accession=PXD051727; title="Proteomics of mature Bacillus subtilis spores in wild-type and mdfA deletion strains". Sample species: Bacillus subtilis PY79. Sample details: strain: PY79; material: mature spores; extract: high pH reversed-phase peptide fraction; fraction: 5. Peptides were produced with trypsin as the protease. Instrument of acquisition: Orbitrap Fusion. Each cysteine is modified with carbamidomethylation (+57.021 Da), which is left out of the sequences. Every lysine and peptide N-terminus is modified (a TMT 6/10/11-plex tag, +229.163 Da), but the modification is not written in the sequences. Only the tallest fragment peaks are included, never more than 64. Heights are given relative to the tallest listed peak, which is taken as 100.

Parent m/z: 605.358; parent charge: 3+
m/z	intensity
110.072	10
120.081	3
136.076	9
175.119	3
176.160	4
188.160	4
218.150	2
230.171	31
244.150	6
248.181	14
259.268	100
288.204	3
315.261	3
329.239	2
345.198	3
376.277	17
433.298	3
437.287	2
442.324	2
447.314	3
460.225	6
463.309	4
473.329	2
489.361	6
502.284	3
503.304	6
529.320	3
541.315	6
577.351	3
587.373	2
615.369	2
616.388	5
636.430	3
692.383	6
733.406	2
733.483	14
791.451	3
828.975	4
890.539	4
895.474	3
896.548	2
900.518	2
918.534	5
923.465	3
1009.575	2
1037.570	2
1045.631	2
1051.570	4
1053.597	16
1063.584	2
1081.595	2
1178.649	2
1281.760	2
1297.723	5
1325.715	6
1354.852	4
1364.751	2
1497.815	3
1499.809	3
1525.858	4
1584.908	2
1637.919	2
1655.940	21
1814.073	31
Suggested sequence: DDKTYPFIK
Match confidence: very strong
PTMs: only the fixed ones
Formula: C77[13C]12H139N14[15N]3O22
Theoretical neutral mass: 1813.0594 Da
Cleavages seen: 7 of 8
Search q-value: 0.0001
Source protein: UvrABC system protein C (uvrC, P14951)
Protein positions: 95-103
Measured neutral mass: 1813.052 Da
Order taken from the database: K3-T4
Identified fragments:
intact tag: 230.171
p: 1814.073
y1: 376.277
a5: 1053.597
y4: 733.483
imm. Y: 136.076
b7: 1325.715
y2: 489.361
b2: 460.225
a7: 1297.723
b4: 918.534
a4: 890.539
y7: 1354.852
y3: 636.430
imm. F: 120.081
b1: 345.198
b5: 1081.595
b5-H2O: 1063.584
b6: 1178.649
y5: 896.548
b4-H2O: 900.518